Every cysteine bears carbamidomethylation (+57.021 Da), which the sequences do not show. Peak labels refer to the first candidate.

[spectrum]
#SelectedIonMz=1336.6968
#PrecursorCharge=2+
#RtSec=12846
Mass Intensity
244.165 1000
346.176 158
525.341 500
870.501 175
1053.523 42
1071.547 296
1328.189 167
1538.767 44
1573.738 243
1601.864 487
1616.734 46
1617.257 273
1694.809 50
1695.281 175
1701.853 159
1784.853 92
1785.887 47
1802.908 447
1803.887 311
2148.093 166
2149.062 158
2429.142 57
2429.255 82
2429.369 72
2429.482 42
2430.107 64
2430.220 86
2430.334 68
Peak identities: 244.165 y2, 346.176 int(TPF), 525.341 y5, 870.501 y8, 1053.523 b10-H2O, 1071.547 b10, 1328.189 precursor-NH3²⁺, 1538.767 b14, 1601.864 y14, 1701.853 b15, 1784.853 b16-H2O, 1785.887 b16-NH3, 1802.908 b16, 2148.093 b19, 2429.255 b22
Candidate peptides:
1. LFSITGLDSHPELQYTPFTPAIPK (90%)
Modified residues: none | Precursor mass error: -4.0 ppm | Share of listed intensity explained: 70% | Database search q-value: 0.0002 | Species: Pseudomonas putida | Order taken from the database: L1-H10, P11-Q14, P17-T19, P20-I22, P23-K24

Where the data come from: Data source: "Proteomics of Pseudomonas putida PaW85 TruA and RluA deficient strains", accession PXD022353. Sample: Pseudomonas putida KT2440. The sample: strain: PaW85 (KT2440 isogenic); material: whole cells; genotype: rluA deletion; medium: M9 glucose + casamino acids; time: mid-log phase. Cleaved with trypsin. MS/MS acquired on LTQ Orbitrap XL.